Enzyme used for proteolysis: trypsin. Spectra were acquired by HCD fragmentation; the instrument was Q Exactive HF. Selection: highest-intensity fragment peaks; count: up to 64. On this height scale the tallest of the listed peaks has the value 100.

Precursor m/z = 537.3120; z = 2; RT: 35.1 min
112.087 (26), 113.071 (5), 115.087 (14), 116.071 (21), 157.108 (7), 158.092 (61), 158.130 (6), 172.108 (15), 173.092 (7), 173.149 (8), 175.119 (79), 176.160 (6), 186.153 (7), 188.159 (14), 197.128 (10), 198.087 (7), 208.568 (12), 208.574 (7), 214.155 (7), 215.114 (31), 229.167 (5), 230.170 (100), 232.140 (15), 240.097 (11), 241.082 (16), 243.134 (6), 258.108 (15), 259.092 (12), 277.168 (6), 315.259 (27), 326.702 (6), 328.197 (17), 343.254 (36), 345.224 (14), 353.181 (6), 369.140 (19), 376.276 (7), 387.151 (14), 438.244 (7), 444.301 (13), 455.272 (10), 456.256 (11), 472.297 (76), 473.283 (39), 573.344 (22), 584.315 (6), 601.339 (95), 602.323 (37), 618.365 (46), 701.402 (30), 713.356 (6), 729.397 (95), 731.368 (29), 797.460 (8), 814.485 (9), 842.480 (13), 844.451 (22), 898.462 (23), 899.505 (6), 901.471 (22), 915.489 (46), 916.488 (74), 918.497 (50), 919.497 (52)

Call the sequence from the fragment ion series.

The precursor ion (m/z 537.3120, charge 2+) has a neutral mass of 1072.609 Da.

y series, C-terminal residue first, counted from water plus a proton (19.018):
y1 175.119: +156.101 = R
y2 232.140: +57.021 = G
y3 345.224: +113.084 = L/I
y4 473.283: +128.059 = Q
y5 602.323: +129.040 = E
y6 731.368: +129.045 = E
From the end of the y ladder to the whole peptide (MH+): 342.25 = L/I with the terminal +229.16

From a start of one proton (1.007), the b ions read from the N-terminal end:
b1 343.254: +342.247 = L/I with the terminal +229.16
b2 472.297: +129.043 = E
b3 601.339: +129.042 = E
b4 729.397: +128.058 = Q
b5 842.480: +113.083 = L/I
b6 899.505: +57.025 = G
From the final b ion to the whole peptide (MH+ minus water): 156.10 = R

Matched to [TMT6plex]-LEEQLGR, 1072.608 Da calc. The ladders do not distinguish L from I.

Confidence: firm, 99%
What each peak is:
112.087	R-NH3 immonium
157.108	y1-H2O
158.092	y1-NH3
175.119	y1
215.114	y2-NH3
230.170	tag ion
232.140	y2
240.097	int. EQ-H2O
241.082	int. EE-H2O
258.108	int. EQ
259.092	int. EE
315.259	a1
328.197	y3-NH3
343.254	b1
345.224	y3
369.140	int. EEQ-H2O
387.151	int. EEQ
444.301	a2
455.272	y4-H2O
456.256	y4-NH3
472.297	b2
473.283	y4
573.344	a3
584.315	y5-H2O
601.339	b3
602.323	y5
701.402	a4
713.356	y6-H2O
729.397	b4
731.368	y6
814.485	a5
842.480	b5
899.505	b6